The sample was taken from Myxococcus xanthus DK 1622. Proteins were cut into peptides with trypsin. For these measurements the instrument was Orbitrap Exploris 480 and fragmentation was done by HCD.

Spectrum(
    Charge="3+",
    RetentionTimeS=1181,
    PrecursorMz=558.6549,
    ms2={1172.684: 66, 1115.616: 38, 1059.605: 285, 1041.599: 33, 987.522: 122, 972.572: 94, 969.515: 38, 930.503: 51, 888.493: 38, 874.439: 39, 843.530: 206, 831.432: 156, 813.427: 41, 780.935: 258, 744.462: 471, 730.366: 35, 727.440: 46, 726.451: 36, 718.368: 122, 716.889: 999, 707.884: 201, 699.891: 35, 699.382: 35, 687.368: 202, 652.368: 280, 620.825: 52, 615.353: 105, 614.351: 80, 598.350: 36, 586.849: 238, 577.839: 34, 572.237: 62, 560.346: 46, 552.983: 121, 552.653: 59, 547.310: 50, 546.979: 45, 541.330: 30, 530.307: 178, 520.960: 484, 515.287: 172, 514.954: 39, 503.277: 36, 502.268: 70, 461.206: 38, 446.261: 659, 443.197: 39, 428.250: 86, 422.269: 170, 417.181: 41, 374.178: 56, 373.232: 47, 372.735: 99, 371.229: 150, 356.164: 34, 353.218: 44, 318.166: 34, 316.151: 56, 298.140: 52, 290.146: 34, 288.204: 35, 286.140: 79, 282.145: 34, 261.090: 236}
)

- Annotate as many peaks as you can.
  * 446.261 = y4
* 744.462 = y7 +GKI
* 372.735 = y7(2+)
* 843.530 = y8 +V
* 422.269 = y8(2+)
* 972.572 = y9 +E
* 1059.605 = y10 +S
* 530.307 = y10(2+)
* 1172.684 = y11 +I
* 586.849 = y11(2+)
* 652.368 = y12(2+) +M
* 716.889 = y13(2+) +E
* 780.935 = y14(2+) +K
* 520.960 = y14(3+)
* 371.229 = b3 +LKE
* 502.268 = b4 +M
* 615.353 = b5 +I
* 831.432 = b7 +SE
* 930.503 = b8 +V
* 987.522 = b9 +G
* 1115.616 = b10 +K
* 428.250 = y4-H2O
* 541.330 = y5-H2O
* 726.451 = y7-H2O
* 727.440 = y7-NH3
* 1041.599 = y10-H2O
* 577.839 = y11-H2O(2+)
* 707.884 = y13-H2O(2+)
* 353.218 = b3-H2O
* 969.515 = b9-H2O
* 552.653 = parent-H2O(3+)
* 552.983 = parent-NH3(3+)
* 261.090 = int EM
* 286.140 = int EVG
* 298.140 = int SEV-H2O
* 316.151 = int SEV
* 356.164 = int EMI-H2O
* 374.178 = int EMI
* 461.206 = int EMIS

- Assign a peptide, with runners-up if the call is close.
  1. LKEMISEVGKIPTTK, 99%